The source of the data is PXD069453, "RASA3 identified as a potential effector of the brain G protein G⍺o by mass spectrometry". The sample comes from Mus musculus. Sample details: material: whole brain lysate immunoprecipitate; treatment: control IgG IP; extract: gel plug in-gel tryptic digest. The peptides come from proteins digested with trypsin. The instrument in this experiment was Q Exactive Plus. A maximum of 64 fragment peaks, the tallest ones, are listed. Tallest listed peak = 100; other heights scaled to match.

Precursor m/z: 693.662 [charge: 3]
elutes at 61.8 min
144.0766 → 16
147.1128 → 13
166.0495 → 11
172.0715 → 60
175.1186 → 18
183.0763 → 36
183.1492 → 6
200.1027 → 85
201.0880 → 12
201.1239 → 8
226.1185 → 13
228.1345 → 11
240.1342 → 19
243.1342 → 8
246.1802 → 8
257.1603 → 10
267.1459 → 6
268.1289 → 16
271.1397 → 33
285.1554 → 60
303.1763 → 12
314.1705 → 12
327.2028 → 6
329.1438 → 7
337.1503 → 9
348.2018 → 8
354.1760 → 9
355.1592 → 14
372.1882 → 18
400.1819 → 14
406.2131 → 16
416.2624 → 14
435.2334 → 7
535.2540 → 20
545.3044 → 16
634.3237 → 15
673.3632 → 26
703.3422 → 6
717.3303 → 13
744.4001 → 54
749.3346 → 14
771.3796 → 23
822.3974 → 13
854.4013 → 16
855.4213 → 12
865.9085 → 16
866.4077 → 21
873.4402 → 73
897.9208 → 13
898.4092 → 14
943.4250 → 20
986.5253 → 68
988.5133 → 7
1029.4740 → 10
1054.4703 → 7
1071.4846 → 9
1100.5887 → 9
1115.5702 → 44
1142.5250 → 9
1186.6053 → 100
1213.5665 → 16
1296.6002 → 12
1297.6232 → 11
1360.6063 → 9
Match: NGLSPLHM[Oxidation]AAQGDHVEC[Carbamidomethyl]VK
Probability: 0.99
Modifications: oxidation on M8 and carbamidomethylation on C17; Elemental formula: C86H139N27O29S2; Calculated monoisotopic mass: 2077.9673 Da; Bond coverage: 15 of 18; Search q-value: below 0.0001; Residues the ladder does not order: N1-G2, P5-L6, G12-D13
Fragment matches: b3 = 285.1554, b2 = 172.0715, y6 = 771.3796, b8 = 866.4077, y8 = 943.4250, y4 = 535.2540, b4 = 372.1882, y11 = 1213.5665, y4^2+ = 268.1289, y3 = 406.2131, y15^2+ = 854.4013, a2 = 144.0766, y5 = 634.3237, b4-17 = 355.1592, y13^2+ = 749.3346, y1 = 147.1128, y16^2+ = 897.9208, y15-64^2+ = 822.3974, y13-64^2+ = 717.3303, y12-64 = 1296.6002, a3 = 257.1603, y9 = 1071.4846, y10 = 1142.5250, y12 = 1360.6063, b4-18 = 354.1760, int(PLH) = 348.2018, y2 = 246.1802, y9-17 = 1054.4703, int(SPLH) = 435.2334, b3-18 = 267.1459
Probably mixed in: AQAELEAQELQR [z=2] - y1 = 175.1186, b2 = 200.1027, b3 = 271.1397, y2 = 303.1763, b4 = 400.1819, y3 = 416.2624, y4 = 545.3044, y5 = 673.3632, y6 = 744.4001, y7 = 873.4402, y8 = 986.5253, y9 = 1115.5702, y10 = 1186.6053